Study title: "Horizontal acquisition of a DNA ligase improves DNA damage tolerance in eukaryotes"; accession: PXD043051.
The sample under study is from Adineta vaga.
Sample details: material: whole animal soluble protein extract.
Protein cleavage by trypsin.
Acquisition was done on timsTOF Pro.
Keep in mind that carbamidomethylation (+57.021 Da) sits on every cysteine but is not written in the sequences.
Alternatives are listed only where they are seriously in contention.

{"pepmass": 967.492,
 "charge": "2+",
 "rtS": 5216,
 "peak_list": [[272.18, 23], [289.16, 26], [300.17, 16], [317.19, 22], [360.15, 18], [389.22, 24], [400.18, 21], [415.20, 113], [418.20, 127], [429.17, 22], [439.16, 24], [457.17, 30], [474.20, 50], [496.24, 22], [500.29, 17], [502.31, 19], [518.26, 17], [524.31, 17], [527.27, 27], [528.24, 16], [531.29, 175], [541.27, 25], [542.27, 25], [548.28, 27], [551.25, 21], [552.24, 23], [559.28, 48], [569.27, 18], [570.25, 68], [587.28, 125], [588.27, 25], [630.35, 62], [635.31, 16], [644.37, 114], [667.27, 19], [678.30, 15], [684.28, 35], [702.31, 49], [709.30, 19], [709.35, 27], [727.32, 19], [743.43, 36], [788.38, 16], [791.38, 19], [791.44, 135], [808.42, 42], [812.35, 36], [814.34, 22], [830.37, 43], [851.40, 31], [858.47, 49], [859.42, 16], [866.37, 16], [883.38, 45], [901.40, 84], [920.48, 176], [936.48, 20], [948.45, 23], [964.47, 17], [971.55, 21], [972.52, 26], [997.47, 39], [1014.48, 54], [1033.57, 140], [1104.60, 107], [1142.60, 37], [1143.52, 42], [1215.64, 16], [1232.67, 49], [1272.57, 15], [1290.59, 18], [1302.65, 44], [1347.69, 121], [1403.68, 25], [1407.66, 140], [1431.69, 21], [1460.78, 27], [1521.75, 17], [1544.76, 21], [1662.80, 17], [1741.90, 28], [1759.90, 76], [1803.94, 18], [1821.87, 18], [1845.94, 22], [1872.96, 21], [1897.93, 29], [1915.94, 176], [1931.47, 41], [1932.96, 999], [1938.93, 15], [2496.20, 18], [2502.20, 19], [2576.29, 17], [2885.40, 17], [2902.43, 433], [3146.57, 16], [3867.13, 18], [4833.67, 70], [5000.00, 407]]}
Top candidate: SSQGNIEQAVEFILENR (confidence 0.99)
Modified residues: none; Cleavages seen: 10 of 16; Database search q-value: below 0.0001; Measured neutral mass: 1932.969 Da
Marked peaks: 289.16 is y2, 360.15 is b4, 418.20 is y3, 457.17 is b5-17, 474.20 is b5, 531.29 is y4, 559.28 is a6, 569.27 is b6-18, 570.25 is b6-17, 587.28 is b6, 644.37 is y5, 791.44 is y6, 920.48 is y7, 997.47 is b10-17, 1014.48 is b10, 1143.52 is b11, 1272.57 is b12-18, 1290.59 is b12, 1347.69 is y11, 1403.68 is b13, 1460.78 is y12, 1741.90 is y15-18, 1759.90 is y15